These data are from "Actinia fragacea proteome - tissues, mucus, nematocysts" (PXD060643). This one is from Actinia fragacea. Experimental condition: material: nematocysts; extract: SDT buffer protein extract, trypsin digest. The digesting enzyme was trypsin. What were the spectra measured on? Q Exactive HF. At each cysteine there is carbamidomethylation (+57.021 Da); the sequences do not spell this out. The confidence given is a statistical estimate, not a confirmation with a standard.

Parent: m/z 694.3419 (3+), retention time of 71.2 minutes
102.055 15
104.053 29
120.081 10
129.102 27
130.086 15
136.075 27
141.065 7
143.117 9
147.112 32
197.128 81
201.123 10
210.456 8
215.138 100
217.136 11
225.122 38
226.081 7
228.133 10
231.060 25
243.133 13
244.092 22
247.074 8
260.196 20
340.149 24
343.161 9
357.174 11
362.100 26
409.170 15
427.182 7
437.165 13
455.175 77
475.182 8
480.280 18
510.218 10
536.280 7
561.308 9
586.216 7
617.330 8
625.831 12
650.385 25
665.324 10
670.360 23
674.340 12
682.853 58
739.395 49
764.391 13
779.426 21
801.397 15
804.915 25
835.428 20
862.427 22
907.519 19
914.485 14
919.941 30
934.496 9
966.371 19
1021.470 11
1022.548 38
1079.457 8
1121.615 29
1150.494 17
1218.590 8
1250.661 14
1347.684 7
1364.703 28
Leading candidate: ELDDMINEVDKEGLGYIK
Certainty: 0.99
Modifications: none; Molecular formula: C90H145N21O33S; Calculated monoisotopic mass: 2080.0034 Da; Precursor error: +0.2 ppm; Bonds covered: 14 of 17; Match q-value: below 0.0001; From protein: Calmodulin-like protein 12 (LOC116305655, A0A6P8IVY0); Residues: 229-246; Order taken from the database: E1-L2, G13-L14, G15-Y16
Peak annotations:
215.138	a2+
455.175	b4-H2O+
682.853	y12++
739.395	y13++
225.122	b2-H2O+
1022.548	y9+
147.112	y1+
919.941	y16++
104.053	Imm-M
1121.615	y10+
1364.703	y12+
129.102	y1-H2O+
136.075	Imm-Y
362.100	internal DDM
650.385	y6+
231.060	internal DD
804.915	y14++
340.149	b3-H2O+
244.092	internal NE
862.427	y15++
779.426	y7+
260.196	y2+
907.519	y8+
480.280	y4+
102.055	a1+
130.086	y1-NH3+
1250.661	y11+
243.133	b2+
674.340	y12-NH3++
625.831	y11++
357.174	internal INE
228.133	internal IN
343.161	internal NEV
561.308	y10++
475.182	internal LDDM
247.074	internal DM
1347.684	y12-NH3+
226.081	internal NE-H2O
586.216	b5-H2O+